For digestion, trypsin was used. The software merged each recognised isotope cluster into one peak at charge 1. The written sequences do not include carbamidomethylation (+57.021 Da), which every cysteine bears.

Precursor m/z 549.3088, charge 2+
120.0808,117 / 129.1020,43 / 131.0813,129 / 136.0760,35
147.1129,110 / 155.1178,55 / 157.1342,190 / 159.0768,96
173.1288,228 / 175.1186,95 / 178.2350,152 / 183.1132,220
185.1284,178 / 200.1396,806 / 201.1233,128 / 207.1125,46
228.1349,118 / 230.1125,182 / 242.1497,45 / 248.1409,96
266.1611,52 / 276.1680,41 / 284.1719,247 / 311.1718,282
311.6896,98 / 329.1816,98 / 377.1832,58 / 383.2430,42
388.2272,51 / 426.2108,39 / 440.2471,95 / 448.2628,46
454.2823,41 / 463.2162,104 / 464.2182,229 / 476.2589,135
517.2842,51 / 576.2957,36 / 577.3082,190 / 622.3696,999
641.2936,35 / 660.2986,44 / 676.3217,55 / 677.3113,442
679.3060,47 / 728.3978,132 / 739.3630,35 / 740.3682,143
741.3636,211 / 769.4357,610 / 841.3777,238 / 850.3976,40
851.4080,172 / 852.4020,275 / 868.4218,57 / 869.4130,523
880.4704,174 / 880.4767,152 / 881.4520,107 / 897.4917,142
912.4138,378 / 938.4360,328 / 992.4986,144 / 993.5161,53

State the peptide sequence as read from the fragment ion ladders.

Precursor record: m/z 549.3088 | charge 2+ | neutral mass 1096.603 Da.

y ions: C-terminus first, starting mass water plus a proton (19.018):
y1 147.1129: +128.0951 = K
y2 284.1719: +137.0590 = H
y3 383.2430: +99.0711 = V
y4 454.2823: +71.0393 = A
y6 622.3696: +168.0873 = a gap, perhaps A + P
y7 769.4357: +147.0661 = F
y8 897.4917: +128.0560 = Q
Remaining mass between the last y ion and MH+: 200.12 = a gap, perhaps L/I + S, or T + V

b ions read from the N-terminal end; the starting point is a proton (1.007):
b2 201.1233: +200.1160 = a gap, perhaps L/I + S, or T + V
b3 329.1816: +128.0583 = Q
b4 476.2589: +147.0773 = F

From these steps alone: (200.1160 Da)QF(168.0873 Da)AVHK.

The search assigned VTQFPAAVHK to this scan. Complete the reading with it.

Gap 200.1160 -> VT (200.116)
Gap 168.0873 -> PA (168.090)
The peptide's calculated mass is 1096.603 Da.

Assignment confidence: 0.99
Peak assignments: imm F = 120.0808 | y1-H2O = 129.1020 | y1 = 147.1129 | a2 = 173.1288 | b2-H2O = 183.1132 | b2 = 201.1233 | int(AAV) = 242.1497 | y2-H2O = 266.1611 | y2 = 284.1719 | b3-H2O = 311.1718 | y6 2+ = 311.6896 | b3 = 329.1816 | int(TQF) = 377.1832 | y3 = 383.2430 | y4 = 454.2823 | b4 = 476.2589 | y6 = 622.3696 | y7 = 769.4357 | y8-NH3 = 880.4704 | y8 = 897.4917